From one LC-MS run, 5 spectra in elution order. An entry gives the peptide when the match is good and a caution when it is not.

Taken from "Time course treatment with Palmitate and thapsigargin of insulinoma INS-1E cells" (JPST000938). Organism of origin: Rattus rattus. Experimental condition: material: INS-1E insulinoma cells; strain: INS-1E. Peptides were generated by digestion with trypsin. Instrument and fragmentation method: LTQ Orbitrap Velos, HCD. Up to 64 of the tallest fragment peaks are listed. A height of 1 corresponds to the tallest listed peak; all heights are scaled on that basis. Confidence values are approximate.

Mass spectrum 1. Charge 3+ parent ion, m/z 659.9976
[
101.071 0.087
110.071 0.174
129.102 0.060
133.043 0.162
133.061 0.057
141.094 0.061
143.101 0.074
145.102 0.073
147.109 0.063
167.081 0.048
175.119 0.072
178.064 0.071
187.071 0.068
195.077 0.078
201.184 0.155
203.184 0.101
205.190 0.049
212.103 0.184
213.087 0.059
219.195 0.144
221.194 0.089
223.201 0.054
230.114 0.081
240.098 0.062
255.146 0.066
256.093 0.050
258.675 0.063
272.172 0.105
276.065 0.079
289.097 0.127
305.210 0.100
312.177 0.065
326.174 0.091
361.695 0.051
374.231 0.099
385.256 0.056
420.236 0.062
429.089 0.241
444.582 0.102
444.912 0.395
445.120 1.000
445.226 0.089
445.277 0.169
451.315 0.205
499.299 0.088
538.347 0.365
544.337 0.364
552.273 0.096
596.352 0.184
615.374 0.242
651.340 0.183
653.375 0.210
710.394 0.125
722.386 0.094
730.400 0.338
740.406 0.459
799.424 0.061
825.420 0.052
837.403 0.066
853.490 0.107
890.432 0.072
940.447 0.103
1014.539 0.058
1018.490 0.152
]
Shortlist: none found
Precursor neutral mass: 1976.971 Da

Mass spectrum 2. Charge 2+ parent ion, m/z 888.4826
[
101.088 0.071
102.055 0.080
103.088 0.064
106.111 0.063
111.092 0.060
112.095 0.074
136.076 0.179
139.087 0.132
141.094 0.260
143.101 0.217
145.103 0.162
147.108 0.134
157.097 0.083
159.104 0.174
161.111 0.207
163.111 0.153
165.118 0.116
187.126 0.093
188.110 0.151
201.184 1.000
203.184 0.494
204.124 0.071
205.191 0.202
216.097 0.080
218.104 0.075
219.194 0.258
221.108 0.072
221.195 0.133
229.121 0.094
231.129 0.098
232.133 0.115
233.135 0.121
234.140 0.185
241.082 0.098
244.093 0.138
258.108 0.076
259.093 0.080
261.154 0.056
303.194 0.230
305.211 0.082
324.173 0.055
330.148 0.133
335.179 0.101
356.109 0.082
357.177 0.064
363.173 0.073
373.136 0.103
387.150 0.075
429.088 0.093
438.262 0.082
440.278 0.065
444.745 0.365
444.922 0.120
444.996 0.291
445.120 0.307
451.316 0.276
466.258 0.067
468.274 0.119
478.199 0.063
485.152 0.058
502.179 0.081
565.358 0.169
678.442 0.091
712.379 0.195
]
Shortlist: unknown
Precursor neutral mass: 1774.951 Da

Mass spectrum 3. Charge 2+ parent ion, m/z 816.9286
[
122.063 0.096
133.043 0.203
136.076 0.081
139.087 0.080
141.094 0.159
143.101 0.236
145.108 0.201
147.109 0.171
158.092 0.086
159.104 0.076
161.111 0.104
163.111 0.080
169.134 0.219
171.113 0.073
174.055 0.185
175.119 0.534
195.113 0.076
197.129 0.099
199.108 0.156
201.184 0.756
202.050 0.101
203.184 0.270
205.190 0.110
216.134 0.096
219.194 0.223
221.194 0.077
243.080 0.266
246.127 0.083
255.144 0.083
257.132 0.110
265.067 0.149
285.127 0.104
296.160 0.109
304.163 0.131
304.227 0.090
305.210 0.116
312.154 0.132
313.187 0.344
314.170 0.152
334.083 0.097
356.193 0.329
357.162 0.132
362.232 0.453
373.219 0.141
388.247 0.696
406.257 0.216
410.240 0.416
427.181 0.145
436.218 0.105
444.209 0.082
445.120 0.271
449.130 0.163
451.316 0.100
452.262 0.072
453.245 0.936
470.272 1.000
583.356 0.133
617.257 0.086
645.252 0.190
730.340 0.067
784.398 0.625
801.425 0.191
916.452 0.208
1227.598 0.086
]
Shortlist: no peptide assigned
Precursor neutral mass: 1631.843 Da

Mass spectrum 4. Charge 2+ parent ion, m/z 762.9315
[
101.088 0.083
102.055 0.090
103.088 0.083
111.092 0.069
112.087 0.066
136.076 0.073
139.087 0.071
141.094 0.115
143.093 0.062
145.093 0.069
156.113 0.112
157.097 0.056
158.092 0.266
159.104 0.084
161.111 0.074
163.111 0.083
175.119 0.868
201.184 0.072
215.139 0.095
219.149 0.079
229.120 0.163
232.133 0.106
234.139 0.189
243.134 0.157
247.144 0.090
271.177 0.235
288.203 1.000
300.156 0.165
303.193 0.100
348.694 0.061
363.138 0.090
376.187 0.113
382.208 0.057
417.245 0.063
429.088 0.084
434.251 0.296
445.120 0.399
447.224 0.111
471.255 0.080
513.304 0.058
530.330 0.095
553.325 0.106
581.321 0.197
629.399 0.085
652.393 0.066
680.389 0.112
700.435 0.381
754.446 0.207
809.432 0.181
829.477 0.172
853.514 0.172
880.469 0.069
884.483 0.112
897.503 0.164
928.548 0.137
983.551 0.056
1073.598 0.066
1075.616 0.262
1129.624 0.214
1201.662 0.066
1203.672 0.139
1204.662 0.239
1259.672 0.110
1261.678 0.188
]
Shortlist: unassigned
Precursor neutral mass: 1523.848 Da

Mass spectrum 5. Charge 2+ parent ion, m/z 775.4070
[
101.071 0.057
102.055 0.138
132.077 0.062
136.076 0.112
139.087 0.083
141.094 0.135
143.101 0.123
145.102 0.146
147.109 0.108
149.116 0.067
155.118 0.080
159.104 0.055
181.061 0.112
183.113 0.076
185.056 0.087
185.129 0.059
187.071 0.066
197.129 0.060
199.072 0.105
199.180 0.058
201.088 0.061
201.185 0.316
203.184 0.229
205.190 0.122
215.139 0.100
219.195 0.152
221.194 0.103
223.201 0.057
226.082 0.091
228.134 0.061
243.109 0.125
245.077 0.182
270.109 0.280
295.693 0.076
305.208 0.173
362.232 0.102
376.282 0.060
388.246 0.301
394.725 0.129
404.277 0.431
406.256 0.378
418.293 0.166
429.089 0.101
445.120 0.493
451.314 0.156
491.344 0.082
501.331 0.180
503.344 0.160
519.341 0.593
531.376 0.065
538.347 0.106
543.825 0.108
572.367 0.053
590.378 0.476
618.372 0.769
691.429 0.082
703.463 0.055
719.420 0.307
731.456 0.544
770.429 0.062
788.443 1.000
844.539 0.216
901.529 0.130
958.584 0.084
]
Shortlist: unidentified
Precursor neutral mass: 1548.799 Da